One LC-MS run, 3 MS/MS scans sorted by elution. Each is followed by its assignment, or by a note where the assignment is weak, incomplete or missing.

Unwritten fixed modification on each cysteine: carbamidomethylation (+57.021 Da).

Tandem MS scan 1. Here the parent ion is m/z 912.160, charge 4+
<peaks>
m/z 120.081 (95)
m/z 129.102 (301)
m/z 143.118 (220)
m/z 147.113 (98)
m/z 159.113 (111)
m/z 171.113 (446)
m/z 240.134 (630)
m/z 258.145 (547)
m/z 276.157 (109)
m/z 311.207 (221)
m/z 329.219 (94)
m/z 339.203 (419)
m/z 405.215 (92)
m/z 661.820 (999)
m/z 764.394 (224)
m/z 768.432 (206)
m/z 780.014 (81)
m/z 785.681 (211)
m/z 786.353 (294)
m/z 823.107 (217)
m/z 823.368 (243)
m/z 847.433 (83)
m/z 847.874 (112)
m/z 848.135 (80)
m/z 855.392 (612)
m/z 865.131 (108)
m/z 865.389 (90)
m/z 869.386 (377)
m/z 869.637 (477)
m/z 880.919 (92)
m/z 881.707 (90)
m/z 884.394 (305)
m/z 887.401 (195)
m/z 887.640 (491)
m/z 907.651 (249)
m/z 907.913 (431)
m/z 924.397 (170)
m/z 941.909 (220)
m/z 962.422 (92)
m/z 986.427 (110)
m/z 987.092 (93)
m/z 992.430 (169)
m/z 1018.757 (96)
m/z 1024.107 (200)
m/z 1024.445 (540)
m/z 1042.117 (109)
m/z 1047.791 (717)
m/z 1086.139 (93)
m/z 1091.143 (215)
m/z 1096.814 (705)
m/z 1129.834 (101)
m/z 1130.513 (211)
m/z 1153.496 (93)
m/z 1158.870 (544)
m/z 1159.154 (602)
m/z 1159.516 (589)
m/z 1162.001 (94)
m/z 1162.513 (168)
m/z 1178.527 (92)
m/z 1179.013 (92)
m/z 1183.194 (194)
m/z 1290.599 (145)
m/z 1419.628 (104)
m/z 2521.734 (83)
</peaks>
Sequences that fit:
- VASVFANADKGDDEKNTDNSEDSRAEDNFNLEK selected as M+1 0.45
- VASVFANADKGDDEKN[+0.9840]TDNSEDSRAEDNFNLEK 0.40
- something else 0.15
The 1 Da shift has two readings: isotope or deamidation.
Labelled peaks (top candidate):
120.081  F immonium
129.102  y1-H2O
143.118  a2
147.113  y1
171.113  b2
240.134  b3-H2O
258.145  b3
276.157  y2
339.203  b4-H2O
405.215  internal ASVF
661.820  y11++
764.394  y6
785.681  y20+++
869.386  y31++++
869.637  y31++++ 13C
884.394  y15++
907.651  parent-NH3++++
941.909  y16++
962.422  y25+++
992.430  y17++
1024.107  y27+++
1024.445  y27+++ 13C
1047.791  y28+++
1086.139  b30+++
1096.814  y29+++
1129.834  y30+++
1153.496  b22-NH3++
1162.001  b22++
1290.599  b13
1419.628  b14

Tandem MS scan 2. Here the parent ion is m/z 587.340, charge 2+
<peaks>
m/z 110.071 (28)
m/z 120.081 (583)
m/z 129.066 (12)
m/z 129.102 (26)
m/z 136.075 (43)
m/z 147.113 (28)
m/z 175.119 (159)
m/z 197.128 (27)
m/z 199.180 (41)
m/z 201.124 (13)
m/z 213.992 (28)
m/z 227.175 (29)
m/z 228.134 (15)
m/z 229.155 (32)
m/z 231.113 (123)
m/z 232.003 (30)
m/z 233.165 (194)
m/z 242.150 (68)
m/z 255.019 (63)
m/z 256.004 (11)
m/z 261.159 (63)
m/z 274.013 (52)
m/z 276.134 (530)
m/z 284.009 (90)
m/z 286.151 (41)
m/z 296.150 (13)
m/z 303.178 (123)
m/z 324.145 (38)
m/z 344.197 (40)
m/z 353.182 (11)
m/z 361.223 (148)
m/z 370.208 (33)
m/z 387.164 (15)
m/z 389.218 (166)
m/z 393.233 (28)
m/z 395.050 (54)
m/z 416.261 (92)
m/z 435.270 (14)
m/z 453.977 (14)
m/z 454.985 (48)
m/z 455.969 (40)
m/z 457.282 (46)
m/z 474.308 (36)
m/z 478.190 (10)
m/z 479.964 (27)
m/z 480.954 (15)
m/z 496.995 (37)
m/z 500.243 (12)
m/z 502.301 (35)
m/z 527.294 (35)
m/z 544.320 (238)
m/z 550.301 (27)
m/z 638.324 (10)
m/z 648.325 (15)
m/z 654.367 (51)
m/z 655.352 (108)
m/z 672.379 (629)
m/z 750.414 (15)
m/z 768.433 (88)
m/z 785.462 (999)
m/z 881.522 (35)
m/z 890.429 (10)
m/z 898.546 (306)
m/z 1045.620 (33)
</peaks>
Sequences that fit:
- GAFILQQLQR 0.99
Bond coverage: 8 of 9
Labelled peaks:
120.081  F immonium
129.066  b2
175.119  y1
199.180  internal IL-CO
227.175  internal IL
233.165  internal FI-CO
242.150  internal LQ
261.159  internal FI
276.134  b3
286.151  y2-NH3
303.178  y2
361.223  a4
370.208  internal LQQ
389.218  b4
393.233  y6++
416.261  y3
474.308  a5
502.301  b5
527.294  y4-NH3
544.320  y4
655.352  y5-NH3
672.379  y5
768.433  y6-NH3
785.462  y6
881.522  y7-NH3
898.546  y7
1045.620  y8

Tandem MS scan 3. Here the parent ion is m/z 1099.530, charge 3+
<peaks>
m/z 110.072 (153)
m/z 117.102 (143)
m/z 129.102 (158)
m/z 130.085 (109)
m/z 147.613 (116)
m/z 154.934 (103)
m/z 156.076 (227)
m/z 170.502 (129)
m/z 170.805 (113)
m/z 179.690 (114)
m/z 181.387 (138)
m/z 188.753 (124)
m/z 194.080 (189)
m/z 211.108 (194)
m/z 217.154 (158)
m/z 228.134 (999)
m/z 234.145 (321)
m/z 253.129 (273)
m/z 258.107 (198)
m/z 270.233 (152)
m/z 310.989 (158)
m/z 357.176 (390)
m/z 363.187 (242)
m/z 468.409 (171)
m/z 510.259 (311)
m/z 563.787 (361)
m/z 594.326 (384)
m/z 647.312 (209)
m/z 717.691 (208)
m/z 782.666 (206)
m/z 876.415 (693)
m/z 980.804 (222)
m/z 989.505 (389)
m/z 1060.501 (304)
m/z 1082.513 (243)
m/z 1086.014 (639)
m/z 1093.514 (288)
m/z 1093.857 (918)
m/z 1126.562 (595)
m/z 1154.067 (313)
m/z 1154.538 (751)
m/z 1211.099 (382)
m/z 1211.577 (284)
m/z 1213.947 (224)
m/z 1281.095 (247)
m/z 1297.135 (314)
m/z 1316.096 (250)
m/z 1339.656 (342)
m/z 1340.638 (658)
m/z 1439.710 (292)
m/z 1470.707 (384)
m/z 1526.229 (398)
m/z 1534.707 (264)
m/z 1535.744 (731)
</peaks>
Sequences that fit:
- VQEFNSGLLHWQLGGGDTTEHIQTHFESK selected as M+1 0.80
- VQEFN[+0.9840]SGLLHWQLGGGDTTEHIQTHFESK 0.10
The 1 Da shift has two readings: isotope or deamidation.
Labelled peaks (top candidate):
110.072  H immonium
129.102  y1-H2O
130.085  y1-NH3
211.108  b2-NH3
228.134  b2
234.145  y2
258.107  internal QE
357.176  b3
363.187  y3
510.259  y4
563.787  y9++
647.312  y5
876.415  y7
989.505  y8
1086.014  y19++
1093.514  parent-NH3+++
1093.857  parent-NH3+++ 13C
1126.562  y9
1154.538  y20++
1211.099  y21++
1339.656  y24++
1439.710  b12
1526.229  y27-NH3++
1534.707  y27++
1535.744  b13-NH3

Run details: The sample analysed here came from Homo sapiens. Digestion was done with trypsin. MS2 fragmentation method: HCD.